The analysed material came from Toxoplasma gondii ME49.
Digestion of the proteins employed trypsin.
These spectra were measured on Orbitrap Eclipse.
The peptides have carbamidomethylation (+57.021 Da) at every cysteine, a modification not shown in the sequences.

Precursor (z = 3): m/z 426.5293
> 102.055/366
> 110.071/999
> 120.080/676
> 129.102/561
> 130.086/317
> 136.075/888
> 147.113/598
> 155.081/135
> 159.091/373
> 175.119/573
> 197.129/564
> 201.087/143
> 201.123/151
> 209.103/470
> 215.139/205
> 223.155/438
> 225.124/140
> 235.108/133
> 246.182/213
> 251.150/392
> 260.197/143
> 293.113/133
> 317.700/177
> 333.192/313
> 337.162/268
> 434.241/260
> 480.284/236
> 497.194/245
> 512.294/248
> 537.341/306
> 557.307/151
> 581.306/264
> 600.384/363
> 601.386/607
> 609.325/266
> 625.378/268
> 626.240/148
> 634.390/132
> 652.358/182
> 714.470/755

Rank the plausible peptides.
AHQCEAFTWK (secure, 99%)

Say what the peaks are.
y1 +K: 147.113
y2 +W: 333.192
y3 +T: 434.241
y4 +F: 581.306
b2 +AH: 209.103
b3 +Q: 337.162
b4 +C: 497.194
b5 +E: 626.240
y1-H2O: 129.102
y1-NH3: 130.086
imm E: 102.055
imm H: 110.071
imm F: 120.080
imm W: 159.091

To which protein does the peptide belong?
Uncharacterized protein (TGME49_257430, A0A125YXV7), residues 2097 to 2106.

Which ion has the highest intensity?
Peak at m/z 110.071, assigned imm H: the immonium ion of histidine.

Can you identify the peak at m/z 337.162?
m/z 337.162 represents b3, namely the first 3 residues (AHQ), charge 1+.